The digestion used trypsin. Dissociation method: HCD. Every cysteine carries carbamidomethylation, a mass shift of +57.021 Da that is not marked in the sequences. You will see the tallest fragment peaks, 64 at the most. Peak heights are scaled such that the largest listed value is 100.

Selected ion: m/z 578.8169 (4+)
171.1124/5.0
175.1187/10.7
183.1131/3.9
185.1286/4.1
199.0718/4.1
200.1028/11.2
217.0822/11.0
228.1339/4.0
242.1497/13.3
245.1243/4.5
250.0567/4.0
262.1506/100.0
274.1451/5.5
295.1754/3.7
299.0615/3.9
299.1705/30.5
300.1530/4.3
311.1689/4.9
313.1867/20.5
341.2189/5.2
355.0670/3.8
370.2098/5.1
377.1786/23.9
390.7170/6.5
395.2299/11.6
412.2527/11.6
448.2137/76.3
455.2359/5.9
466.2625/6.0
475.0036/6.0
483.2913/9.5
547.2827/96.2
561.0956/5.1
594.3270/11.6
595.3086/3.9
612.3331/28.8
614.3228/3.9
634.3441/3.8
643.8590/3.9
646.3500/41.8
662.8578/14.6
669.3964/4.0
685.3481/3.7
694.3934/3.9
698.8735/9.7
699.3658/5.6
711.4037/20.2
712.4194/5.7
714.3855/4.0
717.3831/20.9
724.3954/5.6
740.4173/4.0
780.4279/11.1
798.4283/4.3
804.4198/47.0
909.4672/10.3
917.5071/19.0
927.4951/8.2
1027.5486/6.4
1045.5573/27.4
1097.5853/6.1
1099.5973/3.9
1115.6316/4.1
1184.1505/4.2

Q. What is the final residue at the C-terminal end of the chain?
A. Arginine [R].

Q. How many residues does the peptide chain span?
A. 23 residues in total.

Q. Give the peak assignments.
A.
- 171.1124: VA internal
- 175.1187: y1
- 185.1286: AI internal
- 199.0718: SE-H2O internal
- 200.1028: b2
- 217.0822: SE internal
- 228.1339: K(ac)G internal
- 242.1497: AK(ac) internal
- 245.1243: y2-NH3
- 262.1506: y2
- 274.1451: y5++
- 295.1754: b3-H2O
- 299.1705: AK(ac)G internal
- 300.1530: VAE internal
- 313.1867: b3
- 341.2189: VAK(ac) internal
- 370.2098: AK(ac)GA internal
- 377.1786: y3
- 395.2299: b4-NH3
- 412.2527: b4
- 448.2137: y4
- 466.2625: b5-NH3
- 483.2913: b5
- 547.2827: y5
- 594.3270: b6-H2O
- 595.3086: b6-NH3
- 612.3331: b6
- 634.3441: b12++
- 643.8590: y13++
- 646.3500: y6
- 662.8578: b13++
- 711.4037: b7
- 717.3831: y7
- 780.4279: b8-H2O
- 798.4283: b8
- 804.4198: y8
- 909.4672: b9-H2O
- 917.5071: y9
- 1027.5486: y11-H2O
- 1045.5573: y11
- 1097.5853: b11

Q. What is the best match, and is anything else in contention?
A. QAIVAEVSEVAK(ac)GALSAVVADSR
Estimated probability: 0.90
Lower-ranked matches: none found

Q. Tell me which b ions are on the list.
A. b2, b3, b4, b5, b6, b7, b8, b11, b12 and b13.

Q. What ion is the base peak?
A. The m/z 262.1506 peak is y2, meaning the last 2 residues (SR), charge 1+.